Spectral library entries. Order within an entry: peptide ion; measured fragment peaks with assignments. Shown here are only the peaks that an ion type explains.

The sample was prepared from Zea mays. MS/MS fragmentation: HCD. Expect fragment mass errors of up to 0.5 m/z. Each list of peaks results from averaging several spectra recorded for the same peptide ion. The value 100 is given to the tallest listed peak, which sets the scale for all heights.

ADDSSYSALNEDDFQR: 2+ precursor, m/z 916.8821
-----
  175.2/37.43 <y1>
  302.2/29.69 <b3>
  303.3/27.98 <y2>
  450.3/33.08 <y3>
  458.2/19.37 <b5-H2O>
  476.2/18.25 <b5>
  565.4/37.96 <y4>
  621.4/20.85 <b6-H2O>
  680.4/32.20 <y5>
  809.5/34.99 <y6>
  906.4/18.30 <y7-NH3>
  923.4/86.77 <y7>
  924.5/23.62 <y7 isotope>
  1036.6/77.49 <y8>
  1037.6/29.69 <y8 isotope>
  1107.6/93.85 <y9>
  1108.6/29.59 <y9 isotope>
  1194.7/100.00 <y10>
  1195.7/41.46 <y10 isotope>
  1357.7/37.89 <y11>
  1444.7/15.64 <y12>
-----
Estimated confidence: 0.99

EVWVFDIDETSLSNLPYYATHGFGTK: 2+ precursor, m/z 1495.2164
-----
  159.2/97.41 <immonium W>
  201.2/18.53 <a2>
  229.3/19.15 <b2>
  397.2/50.44 <b3-H2O>
  398.3/13.70 <b3-H2O isotope>
  415.3/65.38 <b3>
  416.3/17.42 <b3 isotope>
  452.4/12.84 <y4>
  491.3/11.75 <y5-H2O>
  496.3/24.11 <b4-H2O>
  509.4/42.60 <y5>
  514.3/35.91 <b4>
  515.3/12.05 <b4 isotope>
  646.4/41.94 <y6>
  661.4/16.96 <b5>
  747.4/30.10 <y7>
  776.5/16.09 <b6>
  818.5/26.93 <y8>
  889.5/11.80 <b7>
  981.6/23.69 <y9>
  1223.7/14.89 <y11-H2O>
  1241.7/100.00 <y11>
  1242.7/66.85 <y11 isotope>
  1354.7/18.07 <y12>
  1355.8/15.52 <y12 isotope>
  1468.9/14.69 <y13>
  1555.8/28.47 <y14>
  1556.9/26.25 <y14 isotope>
-----
Estimated confidence: 0.99

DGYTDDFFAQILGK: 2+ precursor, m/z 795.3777
-----
  147.2/57.23 <y1>
  308.2/20.29 <a3>
  430.4/87.60 <y4>
  437.3/34.47 <b4>
  558.5/43.99 <y5>
  629.5/100.00 <y6>
  649.3/33.37 <b6-H2O>
  776.6/99.46 <y7>
  923.6/81.54 <y8>
  924.6/40.82 <y8 isotope>
  1038.7/64.65 <y9>
  1039.7/34.08 <y9 isotope>
  1153.7/82.18 <y10>
  1154.6/49.54 <y10 isotope>
  1254.7/90.14 <y11>
  1255.7/63.13 <y11 isotope>
-----
Estimated confidence: 0.99

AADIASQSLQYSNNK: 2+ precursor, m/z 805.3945
-----
  143.0/23.93 <b2>
  244.2/8.61 <y2-NH3>
  258.1/100.00 <b3>
  261.2/12.07 <y2>
  343.3/29.03 <a4>
  358.3/9.03 <y3-NH3>
  371.3/20.83 <b4>
  375.3/19.74 <y3>
  414.3/14.42 <a5>
  442.3/11.02 <b5>
  462.3/41.72 <y4>
  463.2/9.43 <y4 isotope>
  608.4/8.64 <y5-NH3>
  625.4/49.12 <y5>
  626.4/10.25 <y5 isotope>
  736.5/16.71 <y6-NH3>
  753.6/19.87 <y6>
  866.5/16.41 <y7>
  953.5/39.23 <y8>
  954.5/16.27 <y8 isotope>
  1064.6/10.25 <y9-NH3>
  1081.6/15.59 <y9>
  1151.7/12.32 <y10-NH3>
  1168.6/66.06 <y10>
  1169.6/23.84 <y10 isotope>
  1222.7/8.67 <y11-NH3>
  1239.7/51.07 <y11>
  1240.7/16.75 <y11 isotope>
-----
Estimated confidence: 0.99

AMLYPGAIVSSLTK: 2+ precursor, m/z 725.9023
-----
  129.1/19.78 <y1-H2O>
  136.0/15.69 <immonium Y>
  147.1/5.58 <y1>
  175.1/26.12 <a2>
  203.1/54.35 <b2>
  248.2/4.51 <y2>
  316.2/34.72 <b3>
  438.3/7.35 <y9++>
  448.4/4.30 <y4>
  451.3/5.43 <a4>
  479.3/4.29 <b4>
  486.9/24.19 <y10++>
  535.3/12.38 <y5>
  568.5/8.67 <y11++>
  634.5/10.15 <y6>
  704.6/3.68 <b7>
  747.5/5.44 <y7>
  818.6/4.56 <y8>
  875.6/12.52 <y9>
  876.7/4.70 <y9 isotope>
  954.7/6.35 <y10-H2O>
  972.6/100.00 <y10>
  973.6/29.42 <y10 isotope>
  1135.7/10.10 <y11>
  1136.7/5.50 <y11 isotope>
  1248.9/4.41 <y12>
-----
Estimated confidence: 0.99